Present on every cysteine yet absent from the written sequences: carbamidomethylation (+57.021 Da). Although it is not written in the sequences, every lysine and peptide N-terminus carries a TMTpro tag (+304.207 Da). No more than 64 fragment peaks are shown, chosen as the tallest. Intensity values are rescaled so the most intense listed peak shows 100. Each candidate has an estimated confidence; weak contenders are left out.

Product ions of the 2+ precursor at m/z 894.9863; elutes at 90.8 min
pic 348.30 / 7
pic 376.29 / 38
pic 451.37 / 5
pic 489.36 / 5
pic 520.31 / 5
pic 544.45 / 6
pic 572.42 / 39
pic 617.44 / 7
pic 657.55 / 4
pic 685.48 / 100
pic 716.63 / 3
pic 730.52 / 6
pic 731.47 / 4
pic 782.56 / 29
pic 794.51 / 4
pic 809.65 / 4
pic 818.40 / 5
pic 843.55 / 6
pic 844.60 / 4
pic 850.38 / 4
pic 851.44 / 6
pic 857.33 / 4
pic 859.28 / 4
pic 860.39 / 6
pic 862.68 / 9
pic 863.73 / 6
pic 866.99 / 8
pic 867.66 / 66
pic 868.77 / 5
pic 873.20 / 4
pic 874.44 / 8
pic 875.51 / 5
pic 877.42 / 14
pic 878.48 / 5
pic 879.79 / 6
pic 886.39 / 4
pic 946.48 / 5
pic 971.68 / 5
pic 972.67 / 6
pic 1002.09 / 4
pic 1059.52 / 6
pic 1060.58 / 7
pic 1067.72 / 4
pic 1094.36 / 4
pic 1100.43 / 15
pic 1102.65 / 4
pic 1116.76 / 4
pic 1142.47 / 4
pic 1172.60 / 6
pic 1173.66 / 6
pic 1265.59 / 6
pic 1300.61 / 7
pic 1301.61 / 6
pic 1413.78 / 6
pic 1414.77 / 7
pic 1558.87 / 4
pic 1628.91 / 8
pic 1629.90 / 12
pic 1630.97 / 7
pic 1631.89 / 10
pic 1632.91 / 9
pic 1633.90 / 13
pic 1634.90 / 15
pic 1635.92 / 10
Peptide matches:
1. ALQLLQMYYEGR (confidence 90%)
Bonds covered: 8 of 11
Marked peaks:
y6	818.40
y7	946.48
y8	1059.52
y9	1172.60
y10	1300.61
y11	1413.78
b1	376.29
b2	489.36
b3	617.44
b4	730.52
b5	843.55
b6	971.68
b7	1102.65
b8	1265.59
a1	348.30
b4 M+1	731.47
b5 M+1	844.60
y10 M+1	1301.61

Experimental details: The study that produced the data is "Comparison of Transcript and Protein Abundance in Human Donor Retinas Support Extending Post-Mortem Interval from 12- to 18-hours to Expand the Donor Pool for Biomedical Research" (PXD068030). The sample was sourced from Homo sapiens. Sample details: material: retina (macular punch inferior to fovea); mixed in multiplex: post-mortem interval 12 h and 18 h, 7 donors; fraction: high pH fraction 34% acetonitrile. Cleavage enzyme: trypsin. Spectra from Orbitrap Eclipse, fragmentation method CID. The fragment scans are low resolution (about ±0.5 m/z).